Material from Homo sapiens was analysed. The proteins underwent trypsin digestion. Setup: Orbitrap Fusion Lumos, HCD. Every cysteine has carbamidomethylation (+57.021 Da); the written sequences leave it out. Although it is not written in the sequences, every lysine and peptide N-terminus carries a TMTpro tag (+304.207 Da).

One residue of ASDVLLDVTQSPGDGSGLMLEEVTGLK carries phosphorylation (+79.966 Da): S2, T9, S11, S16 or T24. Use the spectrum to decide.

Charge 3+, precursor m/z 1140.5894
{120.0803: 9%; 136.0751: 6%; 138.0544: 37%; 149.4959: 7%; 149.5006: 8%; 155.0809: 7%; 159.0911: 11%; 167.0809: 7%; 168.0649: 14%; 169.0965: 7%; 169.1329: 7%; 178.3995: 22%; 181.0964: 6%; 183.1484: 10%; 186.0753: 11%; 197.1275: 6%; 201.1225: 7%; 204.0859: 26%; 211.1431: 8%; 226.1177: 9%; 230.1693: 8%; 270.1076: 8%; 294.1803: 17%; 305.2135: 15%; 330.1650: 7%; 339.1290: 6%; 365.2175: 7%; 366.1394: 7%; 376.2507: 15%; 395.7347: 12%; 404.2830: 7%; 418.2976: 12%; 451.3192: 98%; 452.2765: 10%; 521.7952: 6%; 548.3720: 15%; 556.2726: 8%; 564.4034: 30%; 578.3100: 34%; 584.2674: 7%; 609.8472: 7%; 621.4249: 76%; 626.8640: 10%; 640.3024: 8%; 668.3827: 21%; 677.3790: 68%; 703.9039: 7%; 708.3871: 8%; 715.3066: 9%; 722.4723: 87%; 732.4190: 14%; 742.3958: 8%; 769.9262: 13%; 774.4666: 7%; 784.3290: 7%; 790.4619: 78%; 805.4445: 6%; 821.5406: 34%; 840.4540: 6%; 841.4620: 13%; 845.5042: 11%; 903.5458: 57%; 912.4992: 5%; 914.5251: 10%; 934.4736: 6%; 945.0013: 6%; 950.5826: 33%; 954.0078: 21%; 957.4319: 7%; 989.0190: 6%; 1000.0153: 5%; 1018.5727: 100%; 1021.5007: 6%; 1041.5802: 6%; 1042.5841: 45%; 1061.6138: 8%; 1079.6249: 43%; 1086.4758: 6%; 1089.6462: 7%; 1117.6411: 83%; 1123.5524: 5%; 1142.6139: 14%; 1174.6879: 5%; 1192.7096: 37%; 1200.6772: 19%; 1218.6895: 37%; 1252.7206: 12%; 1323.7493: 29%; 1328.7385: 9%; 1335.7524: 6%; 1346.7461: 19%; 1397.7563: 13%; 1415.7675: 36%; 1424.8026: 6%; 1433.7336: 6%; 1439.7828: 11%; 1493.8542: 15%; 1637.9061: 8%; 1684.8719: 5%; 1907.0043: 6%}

Modified at S11: ASDVLLDVTQS(+79.97)PGDGSGLMLEEVTGLK. The signal assigned to b9 at 1218.6895 and b10 at 1346.7461 is compatible with S11 and not with T9. Looking at y16²⁺ at 954.0078, y13 at 1637.9061 and y16 at 1907.0043, the match is with S11, not with S16. The ion evidence from b5 at 790.4619, b7 at 1018.5727 and b8 at 1117.6411 matches a modified S11 and not a modification on S2.

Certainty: high
Assignments: 155.08: internal PG; 201.12: internal VT; 270.11: internal PGD; 305.21: whole tag; 330.17: internal EVT; 376.25: b1; 451.32: y1; 564.40: y2; 578.31: b3; 621.42: y3; 677.38: b4; 722.47: y4; 790.46: b5; 821.54: y5; 903.55: b6; 945.00: y16-H2O²⁺; 950.58: y6; 954.01: y16²⁺; 1018.57: b7; 1061.61: y7-H2O; 1079.62: y7; 1089.65: a8; 1117.64: b8; 1174.69: y8-H2O; 1192.71: y8; 1200.68: b9-H2O; 1218.69: b9; 1323.75: y9; 1328.74: b10-H2O; 1346.75: b10; 1415.77: b11-H3PO4; 1493.85: y11; 1637.91: y13; 1684.87: b14-H3PO4; 1907.00: y16